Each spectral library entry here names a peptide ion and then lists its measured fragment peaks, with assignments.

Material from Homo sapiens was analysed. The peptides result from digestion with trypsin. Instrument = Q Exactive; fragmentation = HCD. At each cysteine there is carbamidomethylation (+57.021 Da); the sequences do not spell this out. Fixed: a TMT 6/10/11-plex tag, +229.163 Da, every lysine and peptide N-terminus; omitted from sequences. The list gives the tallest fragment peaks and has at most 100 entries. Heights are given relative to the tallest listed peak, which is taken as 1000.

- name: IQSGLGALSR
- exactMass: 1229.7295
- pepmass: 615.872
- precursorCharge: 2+
M/Z  int  Annotation
1076.619  552
1075.621  455
1074.629  59
1073.609  907
1072.612  903
1059.592  30
1058.601  84
1057.613  30
1056.626  58  b9
1055.591  156
1054.599  33
1043.596  22
1037.577  25
1028.630  43  a9
1001.575  259
983.569  21
969.595  192  b8
941.601  41  a8
888.491  657  y9
871.464  166  y9-17
870.480  107  y9-18
856.511  752  b7
853.454  30
828.516  164  a7
785.474  614  b6
760.432  330  y8
743.405  22  y8-17
742.421  28  y8-18
728.453  177  b5
700.457  99  a5
673.400  163  y7
656.374  31  y7-17
609.336  29
607.362  103  precursor-17^2+
606.868  358  precursor-18^2+
600.868  68
599.353  37  y6-17
597.862  38
597.356  21  b4-18
594.863  24
591.862  29
558.346  103  b3
530.351  46  a3
514.262  34
503.294  111  y5
499.288  28
497.236  78
496.251  27
486.267  41  y5-17
481.277  26
471.314  263  b2
454.267  27
446.273  47  y4
443.319  54  a2
429.245  21  y4-17
428.759  29
426.199  92
393.241  109
386.204  71  QSGL internal
376.276  36
375.235  52  y3
369.177  26
368.193  40
364.729  69
358.209  155  y3-17
343.255  432  b1
341.182  33
340.198  39
329.182  29  GALS internal
315.260  384  a1
308.187  27
299.182  60
299.171  28  GLGA internal
262.151  102  y2
255.109  21
248.181  58
245.125  288  y2-17
242.150  40  LGA internal
230.170  1000  intact tag
227.114  25
216.098  22  QS internal
202.119  31
201.124  47  LS internal
188.160  58
186.153  46
178.191  86
178.184  25
176.160  64
175.119  615  y1
173.150  51
173.129  23  LS-28 internal
158.092  168  y1-17
157.108  21  y1-18
136.076  22
120.081  30
119.289  22
116.071  53
115.087  42
112.087  75  immonium R-17
110.071  21
Confidence in the match: confident, 99%